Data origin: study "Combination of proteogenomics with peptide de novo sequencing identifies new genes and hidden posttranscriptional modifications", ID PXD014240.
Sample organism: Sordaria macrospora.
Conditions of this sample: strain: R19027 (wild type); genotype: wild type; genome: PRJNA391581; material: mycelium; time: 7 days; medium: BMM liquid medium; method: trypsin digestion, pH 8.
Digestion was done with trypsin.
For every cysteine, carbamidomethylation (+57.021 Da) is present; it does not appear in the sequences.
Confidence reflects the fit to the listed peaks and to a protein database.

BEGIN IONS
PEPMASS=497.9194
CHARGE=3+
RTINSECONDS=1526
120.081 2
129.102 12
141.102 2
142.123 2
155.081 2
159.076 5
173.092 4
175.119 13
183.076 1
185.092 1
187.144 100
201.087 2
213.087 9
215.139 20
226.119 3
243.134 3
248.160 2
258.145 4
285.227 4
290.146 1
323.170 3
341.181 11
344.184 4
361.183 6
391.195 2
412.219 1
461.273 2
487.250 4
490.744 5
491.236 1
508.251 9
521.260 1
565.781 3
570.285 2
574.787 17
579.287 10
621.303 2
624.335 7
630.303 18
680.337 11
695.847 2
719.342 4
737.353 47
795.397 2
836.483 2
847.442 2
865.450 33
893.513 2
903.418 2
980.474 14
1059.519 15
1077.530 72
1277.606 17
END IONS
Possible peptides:
  TLEAPDKGTAFADR	99%
Formula: C64H102N18O23
Theoretical neutral mass: 1490.7365 Da
Precursor error: -0.1 ppm
Matched intensity: 88%
Backbone bonds with an ion: 13 of 13
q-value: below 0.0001
Source protein: eIF-2-alpha kinase activator GCN1 (SMACR_07644, A0A8S8ZWV6)
Position in protein: 1296-1309
Fragment assignments:
- a_2, 187.144
- y_10, 1077.530
- y_7, 737.353
- y_8, 865.450
- b_2, 215.139
- y_12-18^2+, 630.303
- y_11^2+, 574.787
- y_12, 1277.606
- y_10-18, 1059.519
- y_9, 980.474
- y_1, 175.119
- internal PDK, 341.181
- y_6, 680.337
- y_5, 579.287
- internal PD, 213.087
- y_4, 508.251
- y_3, 361.183
- y_9^2+, 490.744
- internal TA, 173.092
- b_3, 344.184
- y_7-18, 719.342
- internal LE, 243.134
- y_11-18^2+, 565.781
- internal EA, 201.087
- Imm-F, 120.081
- internal PDKGTA, 570.285
- y_13^2+, 695.847
- internal TA-18, 155.081
- y_8-18, 847.442
- internal TAFA, 391.195
- internal PD-28, 185.092
- y_2, 290.146
- internal APDK, 412.219
- internal EA-18, 183.076
Looks chimeric with: TGVIYNVTK [z=2] - b_2 159.076, y_2 248.160, b_3 258.145, y_4 461.273, y_5 624.335, y_7 836.483, y_8 893.513